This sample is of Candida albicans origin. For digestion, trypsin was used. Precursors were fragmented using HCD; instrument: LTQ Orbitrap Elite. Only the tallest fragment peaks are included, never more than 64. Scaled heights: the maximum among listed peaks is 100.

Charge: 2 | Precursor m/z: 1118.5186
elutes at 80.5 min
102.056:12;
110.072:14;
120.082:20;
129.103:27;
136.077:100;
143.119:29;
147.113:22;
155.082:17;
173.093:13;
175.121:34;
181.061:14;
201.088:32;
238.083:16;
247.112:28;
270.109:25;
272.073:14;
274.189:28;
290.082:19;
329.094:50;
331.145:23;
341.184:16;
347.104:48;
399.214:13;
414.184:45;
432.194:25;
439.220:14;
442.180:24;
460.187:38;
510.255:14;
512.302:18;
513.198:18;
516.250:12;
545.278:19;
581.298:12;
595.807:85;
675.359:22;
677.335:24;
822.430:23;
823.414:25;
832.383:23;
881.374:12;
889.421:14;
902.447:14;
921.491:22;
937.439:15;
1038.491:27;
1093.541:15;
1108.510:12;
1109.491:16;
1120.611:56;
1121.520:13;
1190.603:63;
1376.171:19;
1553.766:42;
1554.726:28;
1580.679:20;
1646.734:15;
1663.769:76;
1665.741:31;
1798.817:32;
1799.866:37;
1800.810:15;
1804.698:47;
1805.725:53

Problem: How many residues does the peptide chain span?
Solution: Residues: 20.

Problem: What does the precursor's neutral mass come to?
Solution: The neutral mass is 2235.023 Da, from (m/z − 1.00728) × 2.

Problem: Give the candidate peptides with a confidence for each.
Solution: EC[+57.0215]GILPADNDITNNQAAYEK
ID confidence: firm, 99%

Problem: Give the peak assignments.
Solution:
147.11: y1
439.22: y3
510.26: y4
581.30: y5
937.44: y8
1038.49: y9
1663.77: y15
832.38: y15++
290.08: b2
347.10: b3
460.19: b4
129.10: y1-H2O
1646.73: y15-NH3
272.07: b2-H2O
329.09: b3-H2O
442.18: b4-H2O
102.06: a1
432.19: a4
331.15: internal-C[+57.0215]GI
513.20: internal-PADND
136.08: imm(Y)

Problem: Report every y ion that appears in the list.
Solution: y1, y3, y4, y5, y8, y9 and y15.

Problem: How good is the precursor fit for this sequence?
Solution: The m/z calculates to 1118.5130, so the error is +5.0 ppm.

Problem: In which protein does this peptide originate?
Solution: Uncharacterized protein (CAALFM_C207550WA, A0A1D8PHY0), residues 181 to 200.